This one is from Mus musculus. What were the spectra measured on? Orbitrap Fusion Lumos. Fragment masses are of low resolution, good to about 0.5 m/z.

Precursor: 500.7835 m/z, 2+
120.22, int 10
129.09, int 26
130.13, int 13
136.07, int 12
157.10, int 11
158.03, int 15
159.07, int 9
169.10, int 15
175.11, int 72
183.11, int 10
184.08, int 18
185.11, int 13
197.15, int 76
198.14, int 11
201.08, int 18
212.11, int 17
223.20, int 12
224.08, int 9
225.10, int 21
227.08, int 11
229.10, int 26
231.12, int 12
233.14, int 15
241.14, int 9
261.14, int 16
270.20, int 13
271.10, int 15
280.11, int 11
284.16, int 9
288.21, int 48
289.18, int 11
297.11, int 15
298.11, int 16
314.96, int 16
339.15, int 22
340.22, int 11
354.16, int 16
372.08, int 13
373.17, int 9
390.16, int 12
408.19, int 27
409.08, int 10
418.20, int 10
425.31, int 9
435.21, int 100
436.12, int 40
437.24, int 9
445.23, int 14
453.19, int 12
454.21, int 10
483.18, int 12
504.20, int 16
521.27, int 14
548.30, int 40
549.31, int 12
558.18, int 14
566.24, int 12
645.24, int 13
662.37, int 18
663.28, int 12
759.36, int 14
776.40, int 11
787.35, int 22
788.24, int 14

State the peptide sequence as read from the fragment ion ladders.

The precursor's neutral mass is 999.552 Da, given m/z 500.7835 and charge 2+.

y series | from C-terminus | start H2O + H+ (19.018):
y1 175.11: +156.09 = R
y2 288.21: +113.10 = L/I
y3 435.21: +147.00 = F
y4 548.30: +113.09 = L/I
y5 662.37: +114.07 = N
y6 776.40: +114.03 = N
From the end of the y ladder to the whole peptide (MH+): 224.16 = a gap that may be H + S (this step gives no order)

b fragments, read from the N-terminus, starting with one proton (1.007):
b2 225.10: +224.09 = a gap that may be H + S (this step gives no order)
b3 339.15: +114.05 = N
b4 453.19: +114.04 = N
b5 566.24: +113.05 = L/I
The gap from the last b ion to the whole peptide (MH+, less water) is 416.31, which corresponds to an unread stretch

Putting the steps together: <gap 224.09>NNLFLR. This is not a full sequence. L = Leu or Ile.

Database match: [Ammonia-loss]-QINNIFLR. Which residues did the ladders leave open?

Gap 224.09 -> [Ammonia-loss]-QI (224.116)
The whole peptide comes to 999.550 Da, against 999.552 measured.

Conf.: secure
Peak assignments:
175.11,y1
288.21,y2
435.21,y3
548.30,y4
662.37,y5
776.40,y6
445.23,y7^2
225.10,b2
339.15,b3
453.19,b4
566.24,b5
157.10,y1-18
158.03,y1-17
270.20,y2-18
418.20,y3-17
759.36,y6-17
197.15,a2
436.12,y3 iso1
549.31,y4 iso1